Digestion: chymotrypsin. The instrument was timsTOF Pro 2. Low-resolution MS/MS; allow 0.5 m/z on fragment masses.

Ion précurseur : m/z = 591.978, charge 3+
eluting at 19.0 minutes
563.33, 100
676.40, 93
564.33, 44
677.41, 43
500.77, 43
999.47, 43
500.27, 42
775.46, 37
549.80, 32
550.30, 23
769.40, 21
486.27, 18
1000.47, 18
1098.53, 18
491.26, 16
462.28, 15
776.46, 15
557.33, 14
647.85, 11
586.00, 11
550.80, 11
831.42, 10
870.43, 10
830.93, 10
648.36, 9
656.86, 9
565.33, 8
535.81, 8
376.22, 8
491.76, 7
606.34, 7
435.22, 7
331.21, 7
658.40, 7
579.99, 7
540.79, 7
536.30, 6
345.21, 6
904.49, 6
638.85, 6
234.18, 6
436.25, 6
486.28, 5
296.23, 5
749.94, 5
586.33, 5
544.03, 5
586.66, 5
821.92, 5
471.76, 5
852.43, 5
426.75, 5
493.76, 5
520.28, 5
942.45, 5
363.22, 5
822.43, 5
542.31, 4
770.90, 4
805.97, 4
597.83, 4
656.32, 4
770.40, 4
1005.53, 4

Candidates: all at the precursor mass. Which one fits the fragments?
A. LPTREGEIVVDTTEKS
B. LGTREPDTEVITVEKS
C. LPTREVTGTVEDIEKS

B fits best. Matched ions (b and y): 7 for A, 20 for B and 6 for C.

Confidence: 99%
Explained peaks: y5 = 563.33 | y6 = 676.40 | y5 isotope = 564.33 | y6 isotope = 677.41 | b9 = 999.47 | b9++ = 500.27 | y7 = 775.46 | b10++ = 549.80 | b7 = 769.40 | b9 isotope = 1000.47 | b10 = 1098.53 | b9-H2O++ = 491.26 | y4 = 462.28 | y7 isotope = 776.46 | b5 = 557.33 | b12-H2O++ = 647.85 | precursor-H2O+++ = 586.00 | b8 = 870.43 | y15++ = 830.93 | b12++ = 656.86 | b11++ = 606.34 | y6-H2O = 658.40 | y3-H2O = 345.21 | y8 = 904.49 | y2 = 234.18 | b8-H2O = 852.43 | y3 = 363.22 | b14++ = 770.90 | b7 isotope = 770.40 | y9 = 1005.53